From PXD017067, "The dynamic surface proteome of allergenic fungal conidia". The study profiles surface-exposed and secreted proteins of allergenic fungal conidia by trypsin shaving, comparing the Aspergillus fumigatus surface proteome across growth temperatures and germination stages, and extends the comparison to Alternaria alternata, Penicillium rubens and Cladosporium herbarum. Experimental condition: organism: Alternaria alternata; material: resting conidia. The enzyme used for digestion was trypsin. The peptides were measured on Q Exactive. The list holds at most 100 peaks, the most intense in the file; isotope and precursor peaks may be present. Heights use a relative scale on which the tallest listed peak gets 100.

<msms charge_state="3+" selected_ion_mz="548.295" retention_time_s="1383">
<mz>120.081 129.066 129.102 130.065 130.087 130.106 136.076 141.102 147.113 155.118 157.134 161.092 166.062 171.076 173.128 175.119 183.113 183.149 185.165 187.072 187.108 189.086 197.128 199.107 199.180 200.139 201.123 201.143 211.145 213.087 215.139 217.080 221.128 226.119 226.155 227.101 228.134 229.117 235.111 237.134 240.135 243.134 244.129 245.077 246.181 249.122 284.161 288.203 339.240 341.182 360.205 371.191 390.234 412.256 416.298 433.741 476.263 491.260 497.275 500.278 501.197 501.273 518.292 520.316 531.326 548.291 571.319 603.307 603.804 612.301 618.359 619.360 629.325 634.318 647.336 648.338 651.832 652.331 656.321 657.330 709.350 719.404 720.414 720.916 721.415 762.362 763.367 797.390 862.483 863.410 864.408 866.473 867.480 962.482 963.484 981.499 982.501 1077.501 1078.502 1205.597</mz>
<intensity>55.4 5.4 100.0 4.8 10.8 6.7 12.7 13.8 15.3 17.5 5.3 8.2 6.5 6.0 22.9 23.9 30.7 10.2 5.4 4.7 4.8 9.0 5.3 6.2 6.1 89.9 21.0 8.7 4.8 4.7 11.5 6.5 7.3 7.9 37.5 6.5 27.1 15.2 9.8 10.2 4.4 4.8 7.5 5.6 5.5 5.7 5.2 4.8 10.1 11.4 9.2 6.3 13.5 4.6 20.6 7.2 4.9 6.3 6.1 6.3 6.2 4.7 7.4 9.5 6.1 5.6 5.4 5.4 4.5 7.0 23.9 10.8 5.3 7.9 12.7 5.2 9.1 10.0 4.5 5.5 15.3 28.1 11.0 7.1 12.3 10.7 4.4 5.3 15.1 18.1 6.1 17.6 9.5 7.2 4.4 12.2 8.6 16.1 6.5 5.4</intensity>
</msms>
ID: NILPKDVTDEQGSVK (confidence 0.99)
Modifications: none | Molecular formula: C70H119N19O26 | Backbone bonds with an ion: 12 of 14 | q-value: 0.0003 | Source protein: 40S ribosomal protein (AA0117_g4403, A0A4Q4NJR7) | Location: 16-30 | Specificity: one end was not made by the enzyme | Order taken from the database: N1-I2, G12-S13
Explained peaks:
  129.102 y1-H2O
  200.139 a2
  228.134 b2
  863.410 y8
  1077.501 y10
  147.113 y1
  390.234 y4
  647.336 y6
  341.182 internal PKD
  130.087 y1-NH3
  762.362 y7
  339.240 internal LPK
  652.331 y12^2+ isotope
  651.832 y12^2+
  201.143 a2 isotope
  226.119 internal GSV-H2O
  244.129 internal GSV
  518.292 y5
  962.482 y9
  130.106 y1-H2O isotope
  1078.502 y10 isotope
  500.278 y5-H2O
  864.408 y8 isotope
  548.291 precursor^3+
  246.181 y2
  1205.597 y11
  603.307 y11^2+
  629.325 y6-H2O
  648.338 y6 isotope
  187.108 y4-NH3^2+
  603.804 y11^2+ isotope
  656.321 internal PKDVTD
  963.484 y9 isotope
  763.367 y7 isotope